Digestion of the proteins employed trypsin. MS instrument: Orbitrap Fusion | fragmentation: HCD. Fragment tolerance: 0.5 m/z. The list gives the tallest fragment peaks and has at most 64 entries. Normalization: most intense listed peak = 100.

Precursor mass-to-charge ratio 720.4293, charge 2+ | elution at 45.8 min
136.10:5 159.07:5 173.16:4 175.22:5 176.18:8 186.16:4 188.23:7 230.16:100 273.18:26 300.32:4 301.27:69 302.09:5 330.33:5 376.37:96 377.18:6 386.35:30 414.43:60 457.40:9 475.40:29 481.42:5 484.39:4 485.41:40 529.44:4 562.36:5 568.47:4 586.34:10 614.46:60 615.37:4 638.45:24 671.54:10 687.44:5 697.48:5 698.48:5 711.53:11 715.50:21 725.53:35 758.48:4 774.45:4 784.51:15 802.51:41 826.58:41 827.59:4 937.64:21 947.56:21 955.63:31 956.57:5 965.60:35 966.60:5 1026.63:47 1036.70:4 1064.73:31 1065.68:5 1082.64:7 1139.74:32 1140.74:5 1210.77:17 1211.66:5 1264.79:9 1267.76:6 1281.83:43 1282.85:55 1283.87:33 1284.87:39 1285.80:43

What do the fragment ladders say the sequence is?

A neutral mass of 1438.844 Da follows from the precursor at m/z 720.4293 with charge 2+.

From a start of water plus a proton (19.018), the y ions read from the C-terminal end:
y1 376.37: +357.35 = K(+229.16)
y2 475.40: +99.03 = V
y3 638.45: +163.05 = Y
y4 725.53: +87.08 = S
y5 826.58: +101.05 = T
y6 955.63: +129.05 = E
y7 1026.63: +71.00 = A
y8 1139.74: +113.11 = L/I
Subtract the last y ion from the whole peptide (MH+): 300.11 = A with the terminal +229.16

Take a proton (1.007) as the start and read the b series from the N-terminus:
b1 301.27: +300.26 = A with the terminal +229.16
b2 414.43: +113.16 = L/I
b3 485.41: +70.98 = A
b4 614.46: +129.05 = E
b5 715.50: +101.04 = T
b6 802.51: +87.01 = S
b7 965.60: +163.09 = Y
b8 1064.73: +99.13 = V
Taking water and the last b ion from MH+ leaves 357.11 = K(+229.16)

The peptide comes out as [TMT6plex]-ALAETSYVK[TMT6plex], calculated mass 1438.844 Da. The mass differences alone cannot distinguish L from I.

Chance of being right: 99%
Annotation: 136.10 imm Y, 273.18 a1, 301.27 b1, 376.37 y1, 377.18 y1 M+1, 386.35 a2, 414.43 b2, 457.40 a3 or y2-H2O, 475.40 y2, 485.41 b3, 614.46 b4, 615.37 b4 M+1, 638.45 y3, 687.44 a5, 697.48 b5-H2O, 711.53 precursor-H2O 2+, 715.50 b5, 725.53 y4, 774.45 a6, 784.51 b6-H2O, 802.51 b6, 826.58 y5, 827.59 y5 M+1, 937.64 y6-H2O or a7, 947.56 b7-H2O, 955.63 y6, 956.57 y6 M+1, 965.60 b7, 966.60 b7 M+1, 1026.63 y7, 1036.70 a8, 1064.73 b8, 1065.68 b8 M+1, 1139.74 y8, 1140.74 y8 M+1